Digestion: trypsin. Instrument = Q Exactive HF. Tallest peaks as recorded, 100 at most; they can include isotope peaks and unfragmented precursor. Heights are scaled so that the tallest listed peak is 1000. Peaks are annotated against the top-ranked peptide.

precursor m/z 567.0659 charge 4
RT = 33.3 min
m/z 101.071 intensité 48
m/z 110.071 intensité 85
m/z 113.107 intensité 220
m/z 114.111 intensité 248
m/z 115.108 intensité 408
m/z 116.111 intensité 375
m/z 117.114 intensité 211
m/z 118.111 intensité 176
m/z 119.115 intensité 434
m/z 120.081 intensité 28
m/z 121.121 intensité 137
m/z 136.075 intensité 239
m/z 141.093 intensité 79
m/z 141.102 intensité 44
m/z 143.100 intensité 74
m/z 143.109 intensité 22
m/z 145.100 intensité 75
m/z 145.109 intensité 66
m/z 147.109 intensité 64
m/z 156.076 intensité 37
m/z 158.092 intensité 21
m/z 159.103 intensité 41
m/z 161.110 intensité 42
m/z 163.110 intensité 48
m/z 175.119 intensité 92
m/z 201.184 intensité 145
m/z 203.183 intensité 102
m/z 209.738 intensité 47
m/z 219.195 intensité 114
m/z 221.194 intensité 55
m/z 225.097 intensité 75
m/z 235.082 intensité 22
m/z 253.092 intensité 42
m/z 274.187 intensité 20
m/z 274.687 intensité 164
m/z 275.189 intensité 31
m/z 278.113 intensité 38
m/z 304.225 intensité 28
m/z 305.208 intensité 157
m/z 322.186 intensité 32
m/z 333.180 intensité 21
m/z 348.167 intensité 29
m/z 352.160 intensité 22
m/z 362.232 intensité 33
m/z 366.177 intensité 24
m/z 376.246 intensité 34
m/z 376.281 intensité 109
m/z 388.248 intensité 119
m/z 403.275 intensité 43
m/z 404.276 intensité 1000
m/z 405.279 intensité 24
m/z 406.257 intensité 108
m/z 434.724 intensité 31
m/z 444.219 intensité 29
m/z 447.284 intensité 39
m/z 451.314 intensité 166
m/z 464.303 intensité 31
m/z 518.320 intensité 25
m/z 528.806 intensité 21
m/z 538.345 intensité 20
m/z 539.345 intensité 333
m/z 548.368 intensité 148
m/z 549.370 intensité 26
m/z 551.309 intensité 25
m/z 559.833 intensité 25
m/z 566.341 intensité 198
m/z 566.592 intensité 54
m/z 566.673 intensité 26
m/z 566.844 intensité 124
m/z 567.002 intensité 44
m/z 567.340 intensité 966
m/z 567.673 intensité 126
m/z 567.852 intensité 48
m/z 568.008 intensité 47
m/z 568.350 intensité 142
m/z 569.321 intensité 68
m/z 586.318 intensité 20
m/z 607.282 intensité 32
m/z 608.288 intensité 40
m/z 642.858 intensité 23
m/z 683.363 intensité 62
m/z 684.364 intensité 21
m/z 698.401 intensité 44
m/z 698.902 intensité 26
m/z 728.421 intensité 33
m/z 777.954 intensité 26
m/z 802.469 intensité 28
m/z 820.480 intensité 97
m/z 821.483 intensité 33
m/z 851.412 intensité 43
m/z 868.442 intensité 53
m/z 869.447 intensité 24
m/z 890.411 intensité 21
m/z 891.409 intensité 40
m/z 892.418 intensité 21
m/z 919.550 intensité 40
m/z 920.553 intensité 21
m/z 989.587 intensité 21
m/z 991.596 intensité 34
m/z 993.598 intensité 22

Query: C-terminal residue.
The residue is lysine (K).

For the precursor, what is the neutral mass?
The expression (m/z − 1.00728) × 4 evaluates to 2264.234 Da.

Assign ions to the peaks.
101.071 Imm-Q, 110.071 Imm-H, 113.107 reporter ion, 114.111 reporter ion, 115.108 reporter ion, 116.111 reporter ion, 117.114 reporter ion, 118.111 reporter ion, 119.115 reporter ion, 121.121 reporter ion, 136.075 Imm-Y, 274.687 y2++, 275.189 y2++ 13C, 352.160 internal N[Deamidated]HV, 366.177 internal IN[Deamidated]H, 406.257 b1+, 451.314 y1+, 528.806 y8++, 548.368 y2+, 549.370 y2+ 13C, 551.309 b2-H2O+, 569.321 b2+, 586.318 y9++, 642.858 y10++, 683.363 b3+, 684.364 b3+ 13C, 802.469 y6-H2O+, 820.480 y6+, 821.483 y6+ 13C, 851.412 b5-NH3+, 868.442 b5+, 869.447 b5+ 13C, 919.550 y7+, 920.553 y7+ 13C

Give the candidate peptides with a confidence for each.
[iTRAQ8plex]-TYNQGLIN[Deamidated]HVGGGTPK[iTRAQ8plex] (very strong)

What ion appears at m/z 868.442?
For m/z 868.442, the assignment is b5+: the first 5 residues (TYNQG), charge 1+.

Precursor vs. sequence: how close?
Error -1.3 ppm vs. calculated m/z 567.0666.

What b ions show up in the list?
b1, b2, b3 and b5.

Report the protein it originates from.
Glucan endo-1,3-beta-D-glucosidase (O82716), residues 277 to 292 (shared; other genes: 8).